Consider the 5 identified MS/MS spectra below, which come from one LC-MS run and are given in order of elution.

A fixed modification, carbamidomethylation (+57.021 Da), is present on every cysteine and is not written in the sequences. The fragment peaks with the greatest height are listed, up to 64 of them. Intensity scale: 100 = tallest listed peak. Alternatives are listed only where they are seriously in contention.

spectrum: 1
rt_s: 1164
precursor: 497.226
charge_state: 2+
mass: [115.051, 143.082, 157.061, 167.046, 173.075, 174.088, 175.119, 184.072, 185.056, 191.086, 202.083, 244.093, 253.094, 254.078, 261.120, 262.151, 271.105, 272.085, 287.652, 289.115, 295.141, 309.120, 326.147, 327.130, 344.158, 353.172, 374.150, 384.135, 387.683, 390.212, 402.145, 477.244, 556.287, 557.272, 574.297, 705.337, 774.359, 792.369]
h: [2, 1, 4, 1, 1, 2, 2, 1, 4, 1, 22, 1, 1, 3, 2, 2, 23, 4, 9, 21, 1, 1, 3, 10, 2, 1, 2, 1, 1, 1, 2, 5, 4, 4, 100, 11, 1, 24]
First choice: SNSMPSQSR - near certain
Interpreted peaks: a(2) at 174.09; y(1) at 175.12; b(2)-H2O at 184.07; b(2)-NH3 at 185.06; b(2) at 202.08; a(3) at 261.12; y(2) at 262.15; b(3)-H2O at 271.11; y(5) 2+ at 287.65; b(3) at 289.12; y(6) 2+ at 353.17; y(7)-H2O 2+ at 387.68; y(3) at 390.21; b(4)-H2O at 402.15; y(4) at 477.24; y(5)-H2O at 556.29; y(5)-NH3 at 557.27; y(5) at 574.30; y(6) at 705.34; y(7)-H2O at 774.36; y(7) at 792.37

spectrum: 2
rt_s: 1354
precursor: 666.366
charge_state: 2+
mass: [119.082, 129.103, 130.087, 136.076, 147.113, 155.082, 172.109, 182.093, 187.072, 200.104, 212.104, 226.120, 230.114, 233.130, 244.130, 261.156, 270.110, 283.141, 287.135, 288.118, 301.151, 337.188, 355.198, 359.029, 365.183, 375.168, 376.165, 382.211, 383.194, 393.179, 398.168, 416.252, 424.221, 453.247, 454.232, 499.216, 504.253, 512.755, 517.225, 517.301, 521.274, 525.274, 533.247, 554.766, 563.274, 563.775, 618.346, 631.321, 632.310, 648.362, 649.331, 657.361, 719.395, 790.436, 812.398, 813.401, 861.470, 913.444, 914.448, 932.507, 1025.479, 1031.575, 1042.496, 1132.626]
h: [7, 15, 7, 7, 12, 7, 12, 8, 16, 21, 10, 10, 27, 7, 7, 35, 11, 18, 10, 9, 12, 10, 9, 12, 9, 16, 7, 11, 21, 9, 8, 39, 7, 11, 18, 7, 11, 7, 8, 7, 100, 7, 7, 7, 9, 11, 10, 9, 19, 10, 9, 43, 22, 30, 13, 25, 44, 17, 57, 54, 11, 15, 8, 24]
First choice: QATVAAATTTPTAK - near certain
Interpreted peaks: y(1)-H2O at 129.10; y(1)-NH3 at 130.09; y(1) at 147.11; a(2) at 172.11; b(2)-H2O at 182.09; b(2) at 200.10; int AAT-H2O at 226.12; int AAT at 244.13; b(3)-H2O at 283.14; b(3) at 301.15; b(4)-H2O at 382.21; b(4)-NH3 at 383.19; y(4) at 416.25; b(5)-H2O at 453.25; b(5)-NH3 at 454.23; y(5) at 517.30; b(6)-NH3 at 525.27; y(6) at 618.35; prec-H2O 2+ at 657.36; y(7) at 719.40; y(8) at 790.44; y(9) at 861.47; y(10) at 932.51; y(11) at 1031.58; y(12) at 1132.63

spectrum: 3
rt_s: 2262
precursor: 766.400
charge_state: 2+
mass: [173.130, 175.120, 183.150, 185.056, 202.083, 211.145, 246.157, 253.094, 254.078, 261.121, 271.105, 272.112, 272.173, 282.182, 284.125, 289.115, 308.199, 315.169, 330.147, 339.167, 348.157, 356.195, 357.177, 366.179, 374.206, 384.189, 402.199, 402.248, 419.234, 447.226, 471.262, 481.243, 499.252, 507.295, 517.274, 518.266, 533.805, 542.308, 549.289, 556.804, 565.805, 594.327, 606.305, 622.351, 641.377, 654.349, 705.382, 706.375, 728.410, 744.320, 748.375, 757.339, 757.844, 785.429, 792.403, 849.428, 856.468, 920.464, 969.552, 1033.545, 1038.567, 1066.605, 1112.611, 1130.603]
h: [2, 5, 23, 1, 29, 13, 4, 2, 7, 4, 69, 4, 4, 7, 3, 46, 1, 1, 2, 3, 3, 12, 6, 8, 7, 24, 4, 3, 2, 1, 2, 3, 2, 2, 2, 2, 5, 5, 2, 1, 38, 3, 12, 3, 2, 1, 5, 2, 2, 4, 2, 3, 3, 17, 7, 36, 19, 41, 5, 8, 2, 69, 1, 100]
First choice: SNSLPIAGSVGM[Oxidation]GVAR - near certain
Interpreted peaks: y(1) at 175.12; int LP-CO at 183.15; b(2)-NH3 at 185.06; b(2) at 202.08; int LP at 211.15; y(2) at 246.16; a(3) at 261.12; b(3)-H2O at 271.11; int PIA at 282.18; b(3) at 289.12; int NSL at 315.17; a(4) at 374.21; b(4)-H2O at 384.19; b(4) at 402.20; y(4) at 402.25; a(5) at 471.26; b(5)-H2O at 481.24; b(5) at 499.25; y(11) 2+ at 517.27; y(12)-CH4SO 2+ at 533.81; y(6)-CH4SO at 542.31; y(5) at 549.29; y(12)-H2O 2+ at 556.80; y(12) 2+ at 565.81; b(6)-H2O at 594.33; y(6) at 606.31; y(13) 2+ at 622.35; y(7)-CH4SO at 641.38; y(7) at 705.38; y(8)-CH4SO at 728.41; y(9)-CH4SO at 785.43; y(8) at 792.40; y(9) at 849.43; y(10)-CH4SO at 856.47; y(10) at 920.46; y(11)-CH4SO at 969.55; y(11) at 1033.55; y(12)-CH4SO at 1066.61; y(12) at 1130.60

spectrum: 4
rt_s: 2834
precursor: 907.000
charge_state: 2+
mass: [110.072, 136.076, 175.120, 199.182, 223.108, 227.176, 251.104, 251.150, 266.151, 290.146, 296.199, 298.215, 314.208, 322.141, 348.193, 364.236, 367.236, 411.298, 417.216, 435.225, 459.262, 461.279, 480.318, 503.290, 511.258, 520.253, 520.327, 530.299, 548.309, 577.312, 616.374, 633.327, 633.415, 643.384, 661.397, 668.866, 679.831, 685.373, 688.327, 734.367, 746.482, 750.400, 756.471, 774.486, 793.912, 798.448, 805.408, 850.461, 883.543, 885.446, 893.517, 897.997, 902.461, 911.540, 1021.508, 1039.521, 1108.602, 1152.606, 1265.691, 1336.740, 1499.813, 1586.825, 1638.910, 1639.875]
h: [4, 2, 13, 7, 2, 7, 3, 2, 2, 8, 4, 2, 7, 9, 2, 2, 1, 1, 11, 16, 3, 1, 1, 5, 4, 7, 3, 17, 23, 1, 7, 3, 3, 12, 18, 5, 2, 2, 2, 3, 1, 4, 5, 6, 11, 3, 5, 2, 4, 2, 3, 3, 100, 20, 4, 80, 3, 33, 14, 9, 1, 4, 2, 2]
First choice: LLSYALIHPATTLEDR - near certain
Interpreted peaks: imm. H at 110.07; imm. Y at 136.08; y(1) at 175.12; a(2) at 199.18; int SY-CO at 223.11; b(2) at 227.18; int SY at 251.10; int IH at 251.15; y(2) at 290.15; b(3)-H2O at 296.20; int ALI at 298.22; b(3) at 314.21; int SYA at 322.14; int YAL at 348.19; int LIH at 364.24; int LSYA at 435.23; b(4)-H2O at 459.26; int YALI at 461.28; y(9)-H2O 2+ at 511.26; b(5)-H2O at 530.30; b(5) at 548.31; y(5) at 633.33; b(6)-H2O at 643.38; b(6) at 661.40; y(12) 2+ at 668.87; y(6) at 734.37; a(7) at 746.48; y(13) 2+ at 750.40; b(7)-H2O at 756.47; b(7) at 774.49; y(14) 2+ at 793.91; y(7) at 805.41; y(15) 2+ at 850.46; a(8) at 883.54; prec-H2O 2+ at 898.00; y(8) at 902.46; b(8) at 911.54; y(9)-H2O at 1021.51; y(9) at 1039.52; y(10) at 1152.61; y(11) at 1265.69; y(12) at 1336.74; y(14) at 1586.83

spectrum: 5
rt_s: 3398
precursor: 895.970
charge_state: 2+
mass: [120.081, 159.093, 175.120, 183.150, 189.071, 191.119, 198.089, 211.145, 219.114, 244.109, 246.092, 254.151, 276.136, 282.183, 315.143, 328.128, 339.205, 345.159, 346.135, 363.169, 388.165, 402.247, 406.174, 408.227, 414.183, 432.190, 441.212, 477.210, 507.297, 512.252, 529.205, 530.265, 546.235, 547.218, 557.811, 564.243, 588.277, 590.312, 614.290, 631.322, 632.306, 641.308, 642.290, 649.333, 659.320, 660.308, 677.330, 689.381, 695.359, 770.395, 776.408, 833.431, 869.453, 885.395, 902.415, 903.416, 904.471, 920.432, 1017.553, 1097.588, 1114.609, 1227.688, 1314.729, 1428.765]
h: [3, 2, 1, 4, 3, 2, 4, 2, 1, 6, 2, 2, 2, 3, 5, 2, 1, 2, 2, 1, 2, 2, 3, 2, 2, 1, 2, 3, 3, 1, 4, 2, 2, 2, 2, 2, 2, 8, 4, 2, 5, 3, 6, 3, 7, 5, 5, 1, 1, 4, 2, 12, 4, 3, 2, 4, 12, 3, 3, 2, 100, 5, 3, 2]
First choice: AFGSNSLPIAGSVGMGVAR - near certain
Interpreted peaks: imm. F at 120.08; y(1) at 175.12; int LP-CO at 183.15; int GM at 189.07; a(2) at 191.12; int LP at 211.15; b(2) at 219.11; int GMG at 246.09; b(3) at 276.14; int PIA at 282.18; int PIAG at 339.21; b(4)-H2O at 345.16; int GSNS at 346.14; b(4) at 363.17; y(4) at 402.25; int FGSN at 406.17; b(5) at 477.21; b(6)-H2O at 546.24; b(6)-NH3 at 547.22; y(12) 2+ at 557.81; b(6) at 564.24; y(6) at 590.31; a(7) at 649.33; b(7)-H2O at 659.32; b(7)-NH3 at 660.31; b(7) at 677.33; y(7) at 689.38; y(8) at 776.41; y(9) at 833.43; b(9)-H2O at 869.45; y(10) at 904.47; y(11) at 1017.55; y(12)-NH3 at 1097.59; y(12) at 1114.61; y(13) at 1227.69; y(14) at 1314.73; y(15) at 1428.77

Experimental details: The analysed material came from Homo sapiens. Precursors were fragmented using HCD.